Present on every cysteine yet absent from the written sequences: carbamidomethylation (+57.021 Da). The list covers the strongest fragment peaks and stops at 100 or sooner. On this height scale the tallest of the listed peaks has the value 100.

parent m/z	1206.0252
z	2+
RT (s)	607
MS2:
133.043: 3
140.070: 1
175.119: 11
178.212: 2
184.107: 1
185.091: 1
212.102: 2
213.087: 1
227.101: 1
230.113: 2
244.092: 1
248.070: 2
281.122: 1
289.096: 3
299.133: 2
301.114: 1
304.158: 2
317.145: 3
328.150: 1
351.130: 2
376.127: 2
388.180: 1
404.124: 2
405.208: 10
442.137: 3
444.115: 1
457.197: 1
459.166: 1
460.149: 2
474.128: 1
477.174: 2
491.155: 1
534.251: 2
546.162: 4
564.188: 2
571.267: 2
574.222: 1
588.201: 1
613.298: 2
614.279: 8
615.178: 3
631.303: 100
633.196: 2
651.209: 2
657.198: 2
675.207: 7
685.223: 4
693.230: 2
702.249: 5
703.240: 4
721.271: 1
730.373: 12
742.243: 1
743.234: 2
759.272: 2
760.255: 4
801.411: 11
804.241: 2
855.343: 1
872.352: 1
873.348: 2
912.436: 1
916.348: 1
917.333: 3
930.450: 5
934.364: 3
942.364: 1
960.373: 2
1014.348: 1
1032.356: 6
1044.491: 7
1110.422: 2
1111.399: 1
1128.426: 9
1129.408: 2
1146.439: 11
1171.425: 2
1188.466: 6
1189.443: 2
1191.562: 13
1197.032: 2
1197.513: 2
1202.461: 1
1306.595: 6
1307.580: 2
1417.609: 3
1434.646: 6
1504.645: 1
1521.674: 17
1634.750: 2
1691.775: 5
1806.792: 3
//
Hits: {"QTSCQDGLSQDFNEAVPETER": "secure"}
Modifications: only the fixed ones
Theoretical neutral mass: 2410.0343 Da
Mass error: +0.6 ppm
Matched intensity: 71%
Bonds covered: 18 of 20
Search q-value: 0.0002
Measured neutral mass: 2410.036 Da
Residues the ladder does not order: Q1-T2, Q5-D6
Fragment annotation: 133.043 [C(cam) immonium], 175.119 [y1], 212.102 [b2-H2O], 213.087 [b2-NH3], 227.101 [internal PE], 230.113 [b2], 244.092 [internal QD], 248.070 [internal SC], 289.096 [internal CQ], 299.133 [b3-H2O], 301.114 [internal QDG], 304.158 [y2], 317.145 [b3], 328.150 [internal PET], 376.127 [internal SCQ], 388.180 [y3-NH3], 404.124 [internal CQD], 405.208 [y3], 459.166 [b4-H2O], 460.149 [b4-NH3], 477.174 [b4], 491.155 [internal SCQD], 534.251 [y4], 588.201 [b5-NH3], 613.298 [y5-H2O], 614.279 [y5-NH3], 631.303 [y5], 702.249 [b6-H2O], 703.240 [b6-NH3], 730.373 [y6], 759.272 [b7-H2O], 760.255 [b7-NH3], 801.411 [y7], 872.352 [b8-H2O], 912.436 [y8-H2O], 930.450 [y8], 960.373 [b9-NH3], 1044.491 [y9], 1191.562 [y10], 1197.513 [precursor-NH3++], 1202.461 [b11-H2O], 1306.595 [y11], 1417.609 [y12-NH3], 1434.646 [y12], 1504.645 [y13-NH3], 1521.674 [y13], 1634.750 [y14], 1691.775 [y15]

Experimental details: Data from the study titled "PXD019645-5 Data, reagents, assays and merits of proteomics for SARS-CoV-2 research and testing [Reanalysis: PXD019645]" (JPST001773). Protein cleavage by trypsin. Data were collected on Orbitrap Fusion Lumos.